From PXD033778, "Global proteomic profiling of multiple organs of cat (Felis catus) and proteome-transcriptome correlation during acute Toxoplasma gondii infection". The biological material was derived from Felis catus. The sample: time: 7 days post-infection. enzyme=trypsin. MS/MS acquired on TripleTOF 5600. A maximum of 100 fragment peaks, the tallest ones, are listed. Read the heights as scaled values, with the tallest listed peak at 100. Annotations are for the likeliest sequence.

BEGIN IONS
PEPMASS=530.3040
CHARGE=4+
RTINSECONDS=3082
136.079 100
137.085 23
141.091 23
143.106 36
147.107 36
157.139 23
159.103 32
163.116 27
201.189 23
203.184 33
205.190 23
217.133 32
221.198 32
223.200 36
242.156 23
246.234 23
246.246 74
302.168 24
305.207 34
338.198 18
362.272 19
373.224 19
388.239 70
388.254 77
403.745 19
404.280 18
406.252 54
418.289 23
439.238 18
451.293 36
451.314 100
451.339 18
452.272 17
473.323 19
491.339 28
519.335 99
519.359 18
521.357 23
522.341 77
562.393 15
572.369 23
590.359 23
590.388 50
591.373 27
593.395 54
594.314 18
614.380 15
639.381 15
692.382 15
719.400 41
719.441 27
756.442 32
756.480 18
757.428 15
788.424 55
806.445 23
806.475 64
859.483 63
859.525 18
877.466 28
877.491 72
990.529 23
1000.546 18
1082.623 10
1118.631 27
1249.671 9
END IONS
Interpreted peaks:
451.314,y1
593.395,y3
756.442,y4
406.252,b1
519.335,b2
590.388,b3
806.445,b5
877.491,b6
1118.631,b8
1249.671,b9
572.369,b3-H2O
859.483,b6-H2O
491.339,a2
562.393,a3
Candidate: (itraq8)-TLAESALQMLYAAK(itraq8) (99%)
Mass error: -6.9 ppm; Intensity explained: 29%; Bonds covered: 10 of 13; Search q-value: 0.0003; Order not fixed by the main ion series: E4-S5, L7-Q8